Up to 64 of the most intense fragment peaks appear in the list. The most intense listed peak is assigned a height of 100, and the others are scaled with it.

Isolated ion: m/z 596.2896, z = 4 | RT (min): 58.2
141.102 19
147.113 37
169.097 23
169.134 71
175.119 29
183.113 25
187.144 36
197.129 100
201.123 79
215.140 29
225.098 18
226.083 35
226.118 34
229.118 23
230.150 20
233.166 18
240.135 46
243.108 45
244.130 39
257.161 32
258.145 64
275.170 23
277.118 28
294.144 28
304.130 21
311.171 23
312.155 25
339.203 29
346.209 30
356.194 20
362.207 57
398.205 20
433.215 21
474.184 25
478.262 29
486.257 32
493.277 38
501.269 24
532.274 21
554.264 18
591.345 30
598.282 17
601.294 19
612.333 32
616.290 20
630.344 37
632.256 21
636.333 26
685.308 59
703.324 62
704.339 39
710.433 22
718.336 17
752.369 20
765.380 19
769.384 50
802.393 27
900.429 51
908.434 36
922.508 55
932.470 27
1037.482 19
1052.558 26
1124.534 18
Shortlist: {"TKGVDDSVNQLTSHMFEFAQK": "99%"}
Elemental formula: C103H160N28O35S; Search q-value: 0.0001; Protein: Glycogen [starch] synthase (MMYC01_201455, A0A175WCW0); Precursor neutral mass: 2381.129 Da; Stretches of unproven order: T1-K2, G3-D5, N9-T12, F16-E17
Ions assigned: y1 at 147.113 | b2 at 230.150 | y2-H2O at 257.161 | y2-NH3 at 258.145 | y2 at 275.170 | y3 at 346.209 | int. NQL at 356.194 | y4 at 493.277 | b5 at 501.269 | b6-H2O at 598.282 | b6 at 616.290 | b7-H2O at 685.308 | b7 at 703.324 | y19+++ at 718.336 | y6-NH3 at 752.369 | y6 at 769.384 | b8 at 802.393 | y7 at 900.429 | y8 at 1037.482 | y9 at 1124.534

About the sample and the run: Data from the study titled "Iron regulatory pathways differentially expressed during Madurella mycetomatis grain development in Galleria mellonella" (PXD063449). The analysed material came from Madurella mycetomatis. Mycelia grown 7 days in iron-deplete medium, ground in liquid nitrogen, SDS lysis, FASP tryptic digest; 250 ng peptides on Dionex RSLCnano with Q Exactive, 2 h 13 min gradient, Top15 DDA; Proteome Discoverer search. Conditions of this sample: strain: MM55; material: mycelia; treatment: iron limitation; time: 7 days; medium: iron-deplete yeast nitrogen base with glucose and glutamine, pH 6.5; extract: SDS lysate, FASP tryptic digest. The protease here was trypsin. Acquired on Q Exactive with HCD.